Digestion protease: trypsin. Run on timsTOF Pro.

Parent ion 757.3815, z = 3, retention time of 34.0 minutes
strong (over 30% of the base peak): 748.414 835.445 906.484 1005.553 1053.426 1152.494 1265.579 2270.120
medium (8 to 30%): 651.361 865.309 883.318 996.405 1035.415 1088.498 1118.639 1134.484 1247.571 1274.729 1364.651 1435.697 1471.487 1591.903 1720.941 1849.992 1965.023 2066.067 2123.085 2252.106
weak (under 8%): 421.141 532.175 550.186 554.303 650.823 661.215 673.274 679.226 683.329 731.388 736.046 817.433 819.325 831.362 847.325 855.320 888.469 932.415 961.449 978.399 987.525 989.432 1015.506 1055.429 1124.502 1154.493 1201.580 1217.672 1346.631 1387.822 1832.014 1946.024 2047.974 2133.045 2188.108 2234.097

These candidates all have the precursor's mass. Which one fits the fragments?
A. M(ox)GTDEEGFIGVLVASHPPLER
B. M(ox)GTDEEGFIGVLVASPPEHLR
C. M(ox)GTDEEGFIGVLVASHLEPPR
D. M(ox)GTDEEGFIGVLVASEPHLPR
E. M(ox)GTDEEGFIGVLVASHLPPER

It is B, M(ox)GTDEEGFIGVLVASPPEHLR. Number of matched b and y ions: 23 for A, 25 for B, 23 for C, 23 for D and 23 for E.

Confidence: very high
Peak identities:
y4 554.303
y5 651.361
y6 748.414
y7 835.445
y8 906.484
y9 1005.553
y10 1118.639
y12 1274.729
y13 1387.822
y15 1591.903
y16 1720.941
y17 1849.992
y18 1965.023
y19 2066.067
y20 2123.085
b4 421.141
b5 550.186
b6 679.226
b8 883.318
b9 996.405
b10 1053.426
b11 1152.494
b12 1265.579
b13 1364.651
b14 1435.697
y6-17 731.388
y7-18 817.433
y8-18 888.469
b5-18 532.175
b6-18 661.215
b8-64 819.325
b8-18 865.309
b9-18 978.399
b10-64 989.432
b10-18 1035.415
b11-64 1088.498
b11-18 1134.484
b12-64 1201.580
b12-18 1247.571
b13-18 1346.631
a8 855.320
a11 1124.502
prec-64^3 736.046
prec 2270.120